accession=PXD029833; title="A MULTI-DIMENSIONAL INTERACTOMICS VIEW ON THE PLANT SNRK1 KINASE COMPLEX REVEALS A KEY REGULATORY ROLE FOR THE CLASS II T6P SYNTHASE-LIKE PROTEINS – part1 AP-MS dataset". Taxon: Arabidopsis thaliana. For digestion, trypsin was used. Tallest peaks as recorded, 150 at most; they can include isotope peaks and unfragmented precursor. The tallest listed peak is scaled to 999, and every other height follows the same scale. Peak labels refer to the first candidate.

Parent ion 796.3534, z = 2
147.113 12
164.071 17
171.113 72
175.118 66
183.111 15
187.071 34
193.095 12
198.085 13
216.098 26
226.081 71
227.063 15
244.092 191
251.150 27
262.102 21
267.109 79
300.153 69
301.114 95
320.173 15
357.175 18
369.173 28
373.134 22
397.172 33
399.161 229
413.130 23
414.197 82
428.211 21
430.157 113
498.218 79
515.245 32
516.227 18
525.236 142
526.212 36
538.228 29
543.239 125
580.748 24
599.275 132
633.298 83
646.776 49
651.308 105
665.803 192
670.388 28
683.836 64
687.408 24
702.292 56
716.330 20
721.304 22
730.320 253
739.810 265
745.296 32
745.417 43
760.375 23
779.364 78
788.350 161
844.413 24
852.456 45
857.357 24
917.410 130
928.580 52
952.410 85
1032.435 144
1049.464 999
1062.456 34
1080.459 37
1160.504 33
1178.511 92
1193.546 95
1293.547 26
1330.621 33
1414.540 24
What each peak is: y2 +EN = 262.102, y3 +H = 399.161, y5 +SI = 599.275, y8 +SEH = 952.410, y9 +P = 1049.464, y9^2 = 525.236, y10 +E = 1178.511, y11^2 +N = 646.776, y13^2 +GE = 739.810, b2 +IG = 171.113, b3 +E = 300.153, b4 +N = 414.197, b5 +E = 543.239, b10 = 1080.459, b11 +I = 1193.546, b12^2 +H = 665.803, b13^2 +E = 730.320, y2-H2O = 244.092, y9-NH3 = 1032.435, y9-H2O^2 = 516.227, y10-H2O = 1160.504, y10-H2O^2 = 580.748, y12-H2O^2 = 702.292, b4-NH3 = 397.172, b5-NH3 = 526.212, b10-H2O = 1062.456, a5 = 515.245, internal GE = 187.071, internal IH = 251.150, internal EH = 267.109, internal GEN = 301.114, internal ENE = 373.134, internal GENE = 430.157, internal PSEHS = 538.228, internal PSEHSI = 651.308
Hits:
- IGENEPSEHSIHEN (confidence 0.99)
Modified residues: none
Chemical formula: C65H98N20O27
Theoretical neutral mass: 1590.6910 Da
Neutral mass: 1590.692 Da